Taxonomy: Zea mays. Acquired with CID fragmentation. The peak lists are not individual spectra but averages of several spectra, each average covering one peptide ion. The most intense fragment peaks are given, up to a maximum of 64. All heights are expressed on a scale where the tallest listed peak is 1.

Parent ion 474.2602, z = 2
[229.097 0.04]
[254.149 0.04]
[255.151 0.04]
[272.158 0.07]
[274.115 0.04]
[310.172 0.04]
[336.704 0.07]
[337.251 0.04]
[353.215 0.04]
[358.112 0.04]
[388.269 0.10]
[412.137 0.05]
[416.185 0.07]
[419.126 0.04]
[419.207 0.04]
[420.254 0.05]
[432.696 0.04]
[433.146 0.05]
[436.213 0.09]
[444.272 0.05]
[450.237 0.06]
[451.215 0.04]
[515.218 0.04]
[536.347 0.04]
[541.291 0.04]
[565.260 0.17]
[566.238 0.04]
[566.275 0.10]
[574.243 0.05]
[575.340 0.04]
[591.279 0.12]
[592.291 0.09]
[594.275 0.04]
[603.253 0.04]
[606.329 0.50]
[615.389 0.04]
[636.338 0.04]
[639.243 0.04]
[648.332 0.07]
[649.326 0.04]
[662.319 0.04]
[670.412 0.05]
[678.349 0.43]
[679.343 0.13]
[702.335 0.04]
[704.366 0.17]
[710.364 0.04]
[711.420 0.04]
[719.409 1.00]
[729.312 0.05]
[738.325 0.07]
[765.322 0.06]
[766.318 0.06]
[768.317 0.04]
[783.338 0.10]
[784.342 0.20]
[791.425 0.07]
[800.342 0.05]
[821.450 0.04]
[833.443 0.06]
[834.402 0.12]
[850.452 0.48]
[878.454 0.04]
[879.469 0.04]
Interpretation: PMIGVQFR
Chance of being right: 98%
Modifications: none
Formula: C43H70N12O10S
Matched intensity: 35%
Backbone bonds with an ion: 4 of 7
Residues the ladder does not order: G4-V5, Q6-R8
Fragment ions: y3 at 450.237, y5 at 606.329, y6 at 719.409, y7 at 850.452, b2 at 229.097, y7-NH3 at 833.443